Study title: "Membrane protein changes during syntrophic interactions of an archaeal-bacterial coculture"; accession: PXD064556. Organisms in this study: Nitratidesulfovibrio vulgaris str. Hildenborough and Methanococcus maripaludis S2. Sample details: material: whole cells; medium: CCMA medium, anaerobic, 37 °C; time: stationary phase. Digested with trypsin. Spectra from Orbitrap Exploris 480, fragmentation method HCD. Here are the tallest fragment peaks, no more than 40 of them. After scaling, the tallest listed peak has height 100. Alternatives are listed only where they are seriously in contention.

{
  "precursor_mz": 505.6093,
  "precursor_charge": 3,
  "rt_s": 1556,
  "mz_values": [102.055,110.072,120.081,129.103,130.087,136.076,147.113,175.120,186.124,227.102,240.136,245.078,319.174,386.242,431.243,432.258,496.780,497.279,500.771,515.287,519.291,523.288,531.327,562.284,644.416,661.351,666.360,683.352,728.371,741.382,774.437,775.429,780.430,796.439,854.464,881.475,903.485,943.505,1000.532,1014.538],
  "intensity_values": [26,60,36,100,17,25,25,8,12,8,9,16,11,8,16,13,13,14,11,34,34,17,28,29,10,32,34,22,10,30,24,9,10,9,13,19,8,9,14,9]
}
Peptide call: KSGLEPELVMHFK (99%)
Molecular formula: C69H111N17O19S
Theoretical neutral mass: 1513.7963 Da
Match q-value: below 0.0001
Protein match: Nucleic acid-binding protein, putative (DVU_2141, Q72A56)
Species: Nitratidesulfovibrio vulgaris
Neutral mass: 1513.806 Da
Peak annotations: 102.055: immonium E; 110.072: immonium H; 120.081: immonium F; 129.103: y(1)-H2O; 130.087: y(1)-NH3; 147.113: y(1); 227.102: int EP; 386.242: b(4); 431.243: y(3); 497.279: b(5)-H2O; 500.771: y(8)++; 515.287: b(5); 562.284: y(4); 661.351: y(5); 741.382: b(7); 774.437: y(6); 854.464: b(8); 903.485: y(7); 1000.532: y(8)